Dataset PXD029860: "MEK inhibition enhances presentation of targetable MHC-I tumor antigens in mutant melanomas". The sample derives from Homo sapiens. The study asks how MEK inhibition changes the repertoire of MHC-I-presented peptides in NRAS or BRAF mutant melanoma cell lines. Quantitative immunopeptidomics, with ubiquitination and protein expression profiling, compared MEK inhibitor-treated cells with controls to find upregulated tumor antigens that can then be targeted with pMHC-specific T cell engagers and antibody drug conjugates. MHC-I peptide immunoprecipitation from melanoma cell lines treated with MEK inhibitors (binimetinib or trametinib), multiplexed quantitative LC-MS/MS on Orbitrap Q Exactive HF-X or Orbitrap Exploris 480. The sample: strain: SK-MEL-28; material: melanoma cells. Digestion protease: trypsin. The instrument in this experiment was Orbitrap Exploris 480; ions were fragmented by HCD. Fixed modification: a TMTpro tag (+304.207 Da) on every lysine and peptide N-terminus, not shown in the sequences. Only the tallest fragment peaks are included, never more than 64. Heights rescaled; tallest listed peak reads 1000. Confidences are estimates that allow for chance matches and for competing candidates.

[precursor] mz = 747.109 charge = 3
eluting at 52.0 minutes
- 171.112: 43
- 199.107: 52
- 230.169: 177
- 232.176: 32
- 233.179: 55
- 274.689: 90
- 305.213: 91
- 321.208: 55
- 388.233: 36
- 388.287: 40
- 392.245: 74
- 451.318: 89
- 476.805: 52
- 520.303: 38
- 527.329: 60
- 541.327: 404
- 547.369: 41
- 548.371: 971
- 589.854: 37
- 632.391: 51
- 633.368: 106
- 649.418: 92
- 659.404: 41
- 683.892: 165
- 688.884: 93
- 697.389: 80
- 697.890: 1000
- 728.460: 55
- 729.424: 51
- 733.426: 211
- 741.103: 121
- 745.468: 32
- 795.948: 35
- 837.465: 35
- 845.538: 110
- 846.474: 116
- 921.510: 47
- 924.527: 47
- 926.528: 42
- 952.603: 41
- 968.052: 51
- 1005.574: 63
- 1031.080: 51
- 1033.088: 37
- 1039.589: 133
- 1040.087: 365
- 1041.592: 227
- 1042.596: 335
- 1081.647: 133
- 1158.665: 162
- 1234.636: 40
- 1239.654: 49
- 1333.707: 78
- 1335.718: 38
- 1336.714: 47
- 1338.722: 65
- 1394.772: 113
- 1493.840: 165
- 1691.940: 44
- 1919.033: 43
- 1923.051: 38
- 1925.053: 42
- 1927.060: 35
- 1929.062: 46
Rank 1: SQKEPSEVPTPK
Chance of being right: 0.99
Mods: only the fixed ones; Monoisotopic mass: 2238.3041 Da; Matched intensity: 60%; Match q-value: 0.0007; Precursor neutral mass: 2238.305 Da; Peptide ends: one end was not made by the enzyme; Order not fixed by the main ion series: none
What each peak is: {"171.112": "int PT-CO", "199.107": "int PT", "274.689": "y2(2+)", "305.213": "tag ion", "392.245": "b1", "451.318": "y1", "476.805": "b3(2+)", "520.303": "b2", "541.327": "b4(2+)", "548.371": "y2", "589.854": "b5(2+)", "632.391": "y3-NH3", "633.368": "b6(2+)", "649.418": "y3", "659.404": "int KEP", "688.884": "b7-H2O(2+)", "697.890": "b7(2+)", "728.460": "y4-H2O", "741.103": "p-H2O(3+)", "795.948": "b9(2+)", "837.465": "b10-H2O(2+)", "845.538": "y5", "846.474": "b10(2+)", "952.603": "b3", "1081.647": "b4", "1158.665": "y8", "1394.772": "b7", "1493.840": "b8", "1691.940": "b10"}